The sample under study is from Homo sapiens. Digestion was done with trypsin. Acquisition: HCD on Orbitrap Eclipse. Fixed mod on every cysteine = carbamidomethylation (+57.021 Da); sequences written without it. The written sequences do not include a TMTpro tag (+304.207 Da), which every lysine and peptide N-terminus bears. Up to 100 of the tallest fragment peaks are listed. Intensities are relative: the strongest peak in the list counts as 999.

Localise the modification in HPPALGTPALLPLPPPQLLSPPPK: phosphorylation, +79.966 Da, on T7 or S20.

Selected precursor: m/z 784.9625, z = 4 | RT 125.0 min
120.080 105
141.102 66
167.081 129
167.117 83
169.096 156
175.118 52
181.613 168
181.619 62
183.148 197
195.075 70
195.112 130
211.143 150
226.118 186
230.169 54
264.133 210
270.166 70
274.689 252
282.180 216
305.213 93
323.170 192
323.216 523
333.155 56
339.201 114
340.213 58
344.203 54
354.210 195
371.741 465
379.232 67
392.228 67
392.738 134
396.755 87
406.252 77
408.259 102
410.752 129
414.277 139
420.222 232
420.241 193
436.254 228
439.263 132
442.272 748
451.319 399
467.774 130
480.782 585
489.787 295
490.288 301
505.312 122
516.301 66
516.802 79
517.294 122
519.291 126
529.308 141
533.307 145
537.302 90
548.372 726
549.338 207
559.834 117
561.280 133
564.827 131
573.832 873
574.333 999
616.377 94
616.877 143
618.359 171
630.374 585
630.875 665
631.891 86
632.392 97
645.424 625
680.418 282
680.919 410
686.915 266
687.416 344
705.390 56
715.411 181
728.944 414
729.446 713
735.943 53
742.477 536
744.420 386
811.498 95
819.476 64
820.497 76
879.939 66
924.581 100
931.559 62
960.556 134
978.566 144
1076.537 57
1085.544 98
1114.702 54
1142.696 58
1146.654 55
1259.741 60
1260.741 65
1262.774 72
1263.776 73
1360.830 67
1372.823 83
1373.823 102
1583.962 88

The modification lies on S20, hence HPPALGTPALLPLPPPQLLS[Phospho]PPPK. Supporting ion data: b7 2+ at 489.787, b9 2+ at 573.832 and b10 2+ at 630.374. Fit: S20, not T7.

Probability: 99%
Marked peaks:
* 141.102 = int PA-CO
* 167.117 = int PP-CO
* 169.096 = int PA
* 183.148 = int LP-CO
* 195.112 = int PP
* 211.143 = int LP
* 226.118 = int PQ
* 270.166 = b2 2+
* 274.689 = y2 2+
* 282.180 = int PAL
* 305.213 = intact tag
* 323.170 = int PPQ
* 323.216 = y3 2+
* 339.201 = int PQL
* 354.210 = b4 2+
* 371.741 = y4 2+
* 379.232 = int PPAL
* 406.252 = y5-H3PO4 2+
* 410.752 = b5 2+
* 414.277 = a1
* 420.222 = int PPPQ
* 436.254 = int PPQL
* 439.263 = b6 2+
* 442.272 = b1
* 451.319 = y1
* 480.782 = b7-H2O 2+
* 489.787 = b7 2+
* 490.288 = b7 2+ isotope
* 529.308 = b8-H2O 2+
* 533.307 = int PPPQL
* 537.302 = int PPALGT
* 548.372 = y2
* 549.338 = int PPQLL
* 564.827 = b9-H2O 2+
* 573.832 = b9 2+
* 574.333 = b9 2+ isotope
* 630.374 = b10 2+
* 630.875 = b10 2+ isotope
* 631.891 = y9-H3PO4 2+
* 632.392 = y9-H3PO4 2+ isotope
* 645.424 = y3
* 680.418 = y10-H3PO4 2+
* 680.919 = y10-H3PO4 2+ isotope
* 686.915 = b11 2+
* 687.416 = b11 2+ isotope
* 728.944 = y11-H3PO4 2+
* 729.446 = y11-H3PO4 2+ isotope
* 742.477 = y4
* 811.498 = y5-H3PO4
* 820.497 = b5
* 924.581 = y6-H3PO4
* 960.556 = b7-H2O
* 978.566 = b7
* 1146.654 = b9
* 1259.741 = b10
* 1260.741 = b10 isotope
* 1262.774 = y9-H3PO4
* 1263.776 = y9-H3PO4 isotope
* 1372.823 = b11
* 1373.823 = b11 isotope